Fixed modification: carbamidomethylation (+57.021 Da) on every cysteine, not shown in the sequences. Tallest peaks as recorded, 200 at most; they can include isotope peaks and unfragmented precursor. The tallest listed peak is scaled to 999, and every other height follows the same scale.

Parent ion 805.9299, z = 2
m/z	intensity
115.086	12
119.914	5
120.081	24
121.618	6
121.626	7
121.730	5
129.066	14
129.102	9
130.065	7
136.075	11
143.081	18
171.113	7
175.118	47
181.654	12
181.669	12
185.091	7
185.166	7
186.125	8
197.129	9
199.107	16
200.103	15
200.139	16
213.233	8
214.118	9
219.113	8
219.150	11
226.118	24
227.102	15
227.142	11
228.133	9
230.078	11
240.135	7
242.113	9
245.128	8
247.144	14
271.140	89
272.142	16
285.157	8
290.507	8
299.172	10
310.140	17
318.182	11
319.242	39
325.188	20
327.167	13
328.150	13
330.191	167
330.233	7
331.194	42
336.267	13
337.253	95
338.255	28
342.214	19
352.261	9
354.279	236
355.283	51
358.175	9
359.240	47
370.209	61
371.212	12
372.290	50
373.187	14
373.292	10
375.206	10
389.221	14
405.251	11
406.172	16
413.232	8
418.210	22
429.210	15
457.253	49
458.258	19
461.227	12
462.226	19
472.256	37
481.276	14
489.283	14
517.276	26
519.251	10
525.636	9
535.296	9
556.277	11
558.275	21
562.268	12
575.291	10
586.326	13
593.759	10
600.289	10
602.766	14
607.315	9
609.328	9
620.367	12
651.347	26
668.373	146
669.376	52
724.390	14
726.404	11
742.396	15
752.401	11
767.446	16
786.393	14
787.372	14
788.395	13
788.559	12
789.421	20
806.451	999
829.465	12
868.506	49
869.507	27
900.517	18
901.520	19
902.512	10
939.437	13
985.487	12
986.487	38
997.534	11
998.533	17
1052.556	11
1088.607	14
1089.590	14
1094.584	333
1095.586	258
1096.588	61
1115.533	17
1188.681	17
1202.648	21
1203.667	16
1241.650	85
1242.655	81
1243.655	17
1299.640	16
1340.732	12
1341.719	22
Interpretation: AAQVFPETVPPDLAR [0.99]
Calculated monoisotopic mass: 1609.8464 Da | Error: -0.7 ppm | Matched intensity: 34% | Backbone bonds with an ion: 9 of 14 | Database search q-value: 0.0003 | From protein: Penicillin-binding protein 1A (ponA1, P71707)
Peak assignments: y1+ (175.118) | y3+ (359.240) | y6+ (668.373) | y7+ (767.446) | y9+ (997.534) | y10+ (1094.584) | y11+ (1241.650) | y12+ (1340.732) | b2+ (143.081) | b3+ (271.140) | b4+ (370.209) | b5+ (517.276) | y3-NH3+ (342.214) | y6-NH3+ (651.347) | a2+ (115.086) | a5+ (489.283) | int. AQV (299.172) | int. PPD (310.140) | int. PET (328.150) | int. QVF (375.206) | int. QVFP (472.256) | F immonium (120.081) | b3+ isotope (272.142) | b4+ isotope (371.212) | y6+ isotope (669.376) | y10+ isotope (1095.586) | y10+ 2nd isotope (1096.588) | y11+ isotope (1242.655) | y11+ 2nd isotope (1243.655)

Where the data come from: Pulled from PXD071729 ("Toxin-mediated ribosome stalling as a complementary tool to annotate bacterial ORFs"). The analysed material came from Mycobacterium tuberculosis H37Rv. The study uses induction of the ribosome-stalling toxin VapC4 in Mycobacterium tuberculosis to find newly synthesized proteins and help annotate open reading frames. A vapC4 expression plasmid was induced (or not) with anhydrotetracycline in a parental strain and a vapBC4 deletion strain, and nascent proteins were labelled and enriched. Proteins were cut into peptides with trypsin. MS used: Orbitrap Eclipse.